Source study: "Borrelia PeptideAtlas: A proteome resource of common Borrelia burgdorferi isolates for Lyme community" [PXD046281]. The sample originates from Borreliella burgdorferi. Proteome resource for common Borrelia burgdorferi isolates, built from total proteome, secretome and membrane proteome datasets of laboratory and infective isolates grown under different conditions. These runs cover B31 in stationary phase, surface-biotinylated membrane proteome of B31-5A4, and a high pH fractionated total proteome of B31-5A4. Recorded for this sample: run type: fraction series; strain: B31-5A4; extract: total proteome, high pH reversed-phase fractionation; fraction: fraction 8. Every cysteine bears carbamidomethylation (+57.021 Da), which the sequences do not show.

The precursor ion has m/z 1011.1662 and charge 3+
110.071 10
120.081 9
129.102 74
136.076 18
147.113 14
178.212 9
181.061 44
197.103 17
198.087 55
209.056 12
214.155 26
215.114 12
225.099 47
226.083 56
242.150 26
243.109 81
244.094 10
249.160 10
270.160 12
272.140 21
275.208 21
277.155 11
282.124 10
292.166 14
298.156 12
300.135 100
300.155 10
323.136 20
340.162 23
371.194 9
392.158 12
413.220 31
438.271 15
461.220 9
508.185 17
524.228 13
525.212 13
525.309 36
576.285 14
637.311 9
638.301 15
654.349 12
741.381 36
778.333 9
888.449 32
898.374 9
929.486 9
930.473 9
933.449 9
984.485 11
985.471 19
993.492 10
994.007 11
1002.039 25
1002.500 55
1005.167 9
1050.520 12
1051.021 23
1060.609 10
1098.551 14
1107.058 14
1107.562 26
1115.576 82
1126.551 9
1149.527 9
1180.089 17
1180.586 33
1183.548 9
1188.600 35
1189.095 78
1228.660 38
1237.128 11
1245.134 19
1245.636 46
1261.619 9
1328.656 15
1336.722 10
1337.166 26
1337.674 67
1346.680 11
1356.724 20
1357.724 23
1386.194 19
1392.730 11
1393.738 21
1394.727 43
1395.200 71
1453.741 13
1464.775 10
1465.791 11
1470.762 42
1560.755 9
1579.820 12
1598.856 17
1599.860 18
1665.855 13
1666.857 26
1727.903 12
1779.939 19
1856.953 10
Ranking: {"QNPW(+15.99)IYLN(+0.98)EEEKNQILNFSESYKK": "leaning, 70%", "QNPW(+15.99)IYLNEEEKNQILNFSESYKK isolated at M+1": "doubtful, 25%"}
Precursor neutral mass: 3030.477 Da
Explained peaks under the best match: 120.08 is Imm-F, 129.10 is y1-H2O, 136.08 is Imm-Y, 147.11 is y1, 214.16 is int QI-CO, 215.11 is a2, 225.10 is b2-H2O, 226.08 is b2-NH3, 242.15 is int QI, 243.11 is b2, 249.16 is int IY-CO, 272.14 is int PW(+15.99)-CO, 275.21 is y2, 277.16 is int IY, 292.17 is int YK, 300.14 is int PW(+15.99), 323.14 is b3-NH3, 340.16 is b3, 371.19 is y6^2, 413.22 is int PW(+15.99)I, 438.27 is y3, 524.23 is b4-H2O, 525.21 is b4-NH3, 525.31 is y4, 576.29 is int PW(+15.99)IY, 637.31 is b5-H2O, 638.30 is b5-NH3, 654.35 is y5, 741.38 is y6, 888.45 is y7, 930.47 is y22^3, 984.49 is y8-H2O, 985.47 is y8-NH3, 993.49 is y16^2, 994.01 is y16^2 isotope, 1002.50 is y8, 1005.17 is precursor-H2O^3, 1051.02 is y17^2, 1098.55 is y9-NH3, 1107.56 is y18^2, 1115.58 is y9, 1180.09 is y19-H2O^2, 1180.59 is b19-H2O^2, 1189.10 is y19^2, 1228.66 is y10, 1237.13 is y20-NH3^2, 1245.64 is y20^2, 1337.67 is y21-H2O^2, 1346.68 is y21^2, 1356.72 is y11, 1357.72 is y11 isotope, 1386.19 is y22-H2O^2, 1395.20 is y22^2, 1453.74 is y12-NH3, 1470.76 is y12, 1598.86 is y13, 1599.86 is y13 isotope, 1727.90 is y14, 1856.95 is y15